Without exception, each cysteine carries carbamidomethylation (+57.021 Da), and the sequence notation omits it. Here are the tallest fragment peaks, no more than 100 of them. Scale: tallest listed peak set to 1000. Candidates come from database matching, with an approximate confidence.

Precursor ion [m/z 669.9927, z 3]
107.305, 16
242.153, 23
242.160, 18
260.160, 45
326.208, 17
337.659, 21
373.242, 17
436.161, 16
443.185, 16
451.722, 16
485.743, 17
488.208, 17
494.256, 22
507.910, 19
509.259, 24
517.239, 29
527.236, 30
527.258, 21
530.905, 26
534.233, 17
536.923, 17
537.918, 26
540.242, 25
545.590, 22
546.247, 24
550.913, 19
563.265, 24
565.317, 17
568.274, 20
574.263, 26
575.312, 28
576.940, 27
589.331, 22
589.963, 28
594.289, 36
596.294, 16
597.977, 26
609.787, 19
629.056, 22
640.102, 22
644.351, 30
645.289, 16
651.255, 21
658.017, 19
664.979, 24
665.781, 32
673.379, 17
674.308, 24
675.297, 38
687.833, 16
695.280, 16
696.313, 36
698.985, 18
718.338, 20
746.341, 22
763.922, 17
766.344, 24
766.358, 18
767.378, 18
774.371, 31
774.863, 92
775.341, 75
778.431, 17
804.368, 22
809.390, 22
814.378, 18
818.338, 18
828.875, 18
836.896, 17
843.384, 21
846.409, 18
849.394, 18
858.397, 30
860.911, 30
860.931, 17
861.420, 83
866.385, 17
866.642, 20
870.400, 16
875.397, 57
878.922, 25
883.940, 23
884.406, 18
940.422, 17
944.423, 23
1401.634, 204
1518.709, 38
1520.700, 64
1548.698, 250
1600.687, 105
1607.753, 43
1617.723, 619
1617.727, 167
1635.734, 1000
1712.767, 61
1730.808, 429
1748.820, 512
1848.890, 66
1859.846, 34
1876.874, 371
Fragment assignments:
260.160  y2
373.242  y3
527.236  b4
674.308  b5
337.659  b5++
1401.634  b11
1548.698  b12
774.863  b12++
1635.734  b13
1748.820  b14
1876.874  b15
242.153  y2-H2O
589.331  y5-H2O
884.406  b7-NH3
766.344  b12-NH3++
1617.723  b13-H2O
1730.808  b14-H2O
866.385  b14-NH3++
1859.846  b15-NH3
1520.700  a12
1848.890  a15
First choice: NHFQFLNDRDNFSIQL, 99%
Calculated mass: 2006.9599 Da | Share of listed intensity explained: 64% | Cleavages seen: 7 of 15 | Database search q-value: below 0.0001

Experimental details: Sample species: Chryseobacterium nematophagum. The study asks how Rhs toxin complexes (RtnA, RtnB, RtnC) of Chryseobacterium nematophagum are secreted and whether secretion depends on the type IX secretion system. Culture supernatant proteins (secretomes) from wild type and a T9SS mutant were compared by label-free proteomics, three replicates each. Conditions of this sample: material: culture supernatant (secreted proteins); time: overnight culture; extract: TCA precipitation. The protease here was trypsin. The spectra were recorded on timsTOF HT.